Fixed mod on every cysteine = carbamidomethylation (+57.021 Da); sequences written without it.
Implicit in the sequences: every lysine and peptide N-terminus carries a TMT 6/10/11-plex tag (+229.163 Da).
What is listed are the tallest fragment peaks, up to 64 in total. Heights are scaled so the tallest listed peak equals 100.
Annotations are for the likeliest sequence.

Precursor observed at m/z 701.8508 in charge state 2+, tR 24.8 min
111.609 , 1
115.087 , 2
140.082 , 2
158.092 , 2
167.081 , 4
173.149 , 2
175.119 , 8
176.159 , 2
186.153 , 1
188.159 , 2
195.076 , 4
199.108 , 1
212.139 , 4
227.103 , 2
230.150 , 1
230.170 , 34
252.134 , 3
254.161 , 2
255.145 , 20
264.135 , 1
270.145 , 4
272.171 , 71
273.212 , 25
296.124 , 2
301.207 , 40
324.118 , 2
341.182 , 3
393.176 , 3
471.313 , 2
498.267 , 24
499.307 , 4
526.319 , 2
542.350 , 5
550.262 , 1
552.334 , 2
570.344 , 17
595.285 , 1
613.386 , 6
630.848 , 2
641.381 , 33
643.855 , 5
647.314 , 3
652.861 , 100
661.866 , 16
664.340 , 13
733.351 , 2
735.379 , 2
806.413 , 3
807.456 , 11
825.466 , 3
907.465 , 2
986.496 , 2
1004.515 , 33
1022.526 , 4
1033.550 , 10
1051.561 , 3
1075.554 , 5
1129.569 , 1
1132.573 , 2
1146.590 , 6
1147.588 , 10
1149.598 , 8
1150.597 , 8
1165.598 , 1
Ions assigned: 175.119 (y1 +R) | 272.171 (y2 +P) | 498.267 (y4 +PE) | 301.207 (b1 +A) | 499.307 (b3 +PT) | 570.344 (b4 +A) | 641.381 (b5 +A) | 158.092 (y1-NH3) | 254.161 (y2-H2O) | 255.145 (y2-NH3) | 664.340 (y6-H3PO4) | 735.379 (y7-H3PO4) | 806.413 (y8-H3PO4) | 907.465 (y9-H3PO4) | 1004.515 (y10-H3PO4) | 552.334 (b4-H2O) | 807.456 (b7-H3PO4) | 1033.550 (b9-H3PO4) | 273.212 (a1) | 471.313 (a3) | 542.350 (a4) | 613.386 (a5) | 652.861 (precursor-H3PO4^2+) | 199.108 (int. PT) | 227.103 (int. PE) | 252.134 (int. PTA-H2O) | 270.145 (int. PTA) | 341.182 (int. PTAA) | 230.170 (tag ion)
Sequences that fit:
1. APTAAPS(ph)PEPR [0.99]
Modified residues: phosphorylation on S7 | Precursor mass error: +1.0 ppm | Explained intensity: 80% | Backbone bonds with an ion: 7 of 10 | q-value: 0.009 | Residues the ladder does not order: P2-T3, P6-S7, P8-E9

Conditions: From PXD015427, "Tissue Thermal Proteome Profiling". Origin (species): Rattus norvegicus. The digestion used trypsin. Data were collected with HCD fragmentation on Q Exactive.